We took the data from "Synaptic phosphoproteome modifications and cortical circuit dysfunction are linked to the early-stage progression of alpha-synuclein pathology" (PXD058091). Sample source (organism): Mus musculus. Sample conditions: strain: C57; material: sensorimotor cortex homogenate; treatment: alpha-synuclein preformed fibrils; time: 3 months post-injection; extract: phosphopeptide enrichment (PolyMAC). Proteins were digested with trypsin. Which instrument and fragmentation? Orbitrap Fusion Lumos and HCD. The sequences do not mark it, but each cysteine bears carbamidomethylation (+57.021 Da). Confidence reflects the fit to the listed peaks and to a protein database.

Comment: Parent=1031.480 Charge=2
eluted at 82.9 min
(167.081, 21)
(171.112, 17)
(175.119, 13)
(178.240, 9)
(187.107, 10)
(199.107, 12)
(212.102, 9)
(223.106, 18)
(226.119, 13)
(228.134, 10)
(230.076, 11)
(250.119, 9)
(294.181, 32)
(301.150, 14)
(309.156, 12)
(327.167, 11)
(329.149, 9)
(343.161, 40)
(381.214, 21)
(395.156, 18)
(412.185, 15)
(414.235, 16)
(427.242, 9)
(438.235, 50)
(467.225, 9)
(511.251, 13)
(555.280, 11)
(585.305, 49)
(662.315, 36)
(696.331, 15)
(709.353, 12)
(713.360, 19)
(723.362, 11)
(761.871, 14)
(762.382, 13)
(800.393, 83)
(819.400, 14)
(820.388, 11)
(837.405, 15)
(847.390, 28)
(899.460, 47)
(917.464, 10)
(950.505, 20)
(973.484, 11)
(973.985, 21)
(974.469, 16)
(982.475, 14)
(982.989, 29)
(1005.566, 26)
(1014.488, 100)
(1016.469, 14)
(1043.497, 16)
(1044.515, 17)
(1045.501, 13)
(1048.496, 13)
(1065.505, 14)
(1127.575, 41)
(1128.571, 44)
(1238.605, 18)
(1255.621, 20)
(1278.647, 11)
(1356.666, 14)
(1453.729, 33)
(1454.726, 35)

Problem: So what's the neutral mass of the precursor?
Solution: The neutral mass is 2060.945 Da, from (m/z − 1.00728) × 2.

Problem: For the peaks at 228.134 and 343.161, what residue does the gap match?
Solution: gap=115.027; residue=aspartate (D); residue mass=115.027

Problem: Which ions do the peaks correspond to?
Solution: 294.181 y2; 381.214 y3; 438.235 y4; 585.305 y5; 713.360 y6; 800.393 y7; 899.460 y8; 1014.488 y9; 1127.575 y10; 1255.621 y11; 1356.666 y12; 1453.729 y13; 171.112 b2; 228.134 b3; 343.161 b4; 696.331 y6-NH3; 555.280 y10-H2O++; 1238.605 y11-NH3; 511.251 b6-H3PO4; 709.353 b8-H3PO4; 837.405 b9-H3PO4; 187.107 internal VS; 199.107 internal PT; 230.076 internal GGD; 309.156 internal PTQ-H2O; 327.167 internal PTQ; 1128.571 y10 isotope; 1454.726 y13 isotope

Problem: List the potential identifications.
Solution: LGGDVS(ph)PTQIDVSQFGSFK (high, 99%)